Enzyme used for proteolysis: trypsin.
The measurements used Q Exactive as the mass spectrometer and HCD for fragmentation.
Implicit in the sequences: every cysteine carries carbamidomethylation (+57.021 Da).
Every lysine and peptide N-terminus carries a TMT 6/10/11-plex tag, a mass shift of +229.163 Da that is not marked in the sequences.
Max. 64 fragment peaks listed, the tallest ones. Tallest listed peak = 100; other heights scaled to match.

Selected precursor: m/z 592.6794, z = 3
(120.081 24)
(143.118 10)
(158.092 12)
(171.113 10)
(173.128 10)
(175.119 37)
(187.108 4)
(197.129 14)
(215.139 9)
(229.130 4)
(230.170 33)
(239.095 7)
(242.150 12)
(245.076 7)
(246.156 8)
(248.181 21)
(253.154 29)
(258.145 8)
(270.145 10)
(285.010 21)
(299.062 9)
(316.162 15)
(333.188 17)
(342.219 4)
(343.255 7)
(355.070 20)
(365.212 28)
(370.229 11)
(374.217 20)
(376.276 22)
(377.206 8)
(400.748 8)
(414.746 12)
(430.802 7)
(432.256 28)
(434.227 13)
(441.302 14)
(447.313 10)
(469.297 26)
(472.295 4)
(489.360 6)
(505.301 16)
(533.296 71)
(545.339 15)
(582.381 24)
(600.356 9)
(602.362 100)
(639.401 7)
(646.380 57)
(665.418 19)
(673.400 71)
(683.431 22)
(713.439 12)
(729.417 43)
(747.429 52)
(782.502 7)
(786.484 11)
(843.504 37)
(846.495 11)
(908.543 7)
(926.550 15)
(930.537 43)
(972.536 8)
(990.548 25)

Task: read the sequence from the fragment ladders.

Precursor at m/z 592.6794 and 3+, hence neutral mass 1775.016 Da.

From the C-terminus, the y series, with water plus one proton (19.018) as its origin:
y1 175.119: +156.101 = R
y2 246.156: +71.037 = A
y3 333.188: +87.032 = S
y4 432.256: +99.068 = V
y5 545.339: +113.083 = L/I
y6 602.362: +57.023 = G
y7 673.400: +71.038 = A
y8 786.484: +113.084 = L/I
y9 843.504: +57.020 = G
y10 930.537: +87.033 = S
Gap from the last y ion to MH+: 845.49 = a gap (residues unknown)

From a start of one proton (1.007), the b ions read from the N-terminal end:
b1 377.206: +376.199 = M(+15.99) with the terminal +229.16
b2 434.227: +57.021 = G
b3 533.296: +99.069 = V
b4 646.380: +113.084 = L/I
b5 747.429: +101.049 = T
b6 846.495: +99.066 = V
b8 990.548: +144.053 = a mass that would fit G + S

Match = M[+15.9949]GVITVSGLAGLVSAR, mass (calc.) = 1775.018 Da. Caveat: nothing in these steps tells L from I.

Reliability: 99%
Peak identities: int GL-CO (143.12), y1-NH3 (158.09), int GL (171.11), y1 (175.12), int VS (187.11), int IT-H2O (197.13), int IT (215.14), y2-NH3 (229.13), intact tag (230.17), int GLA (242.15), y2 (246.16), int SGL (258.15), y3-NH3 (316.16), y3 (333.19), b2-CH4SO (370.23), b1 (377.21), y4 (432.26), b2 (434.23), b3-CH4SO (469.30), a3 (505.30), b3 (533.30), y5 (545.34), b4-CH4SO (582.38), y6 (602.36), b4 (646.38), y7 (673.40), b5-CH4SO (683.43), b5-H2O (729.42), b5 (747.43), b6-CH4SO (782.50), y8 (786.48), y9 (843.50), b6 (846.50), b8-CH4SO (926.55), y10 (930.54), b8-H2O (972.54), b8 (990.55)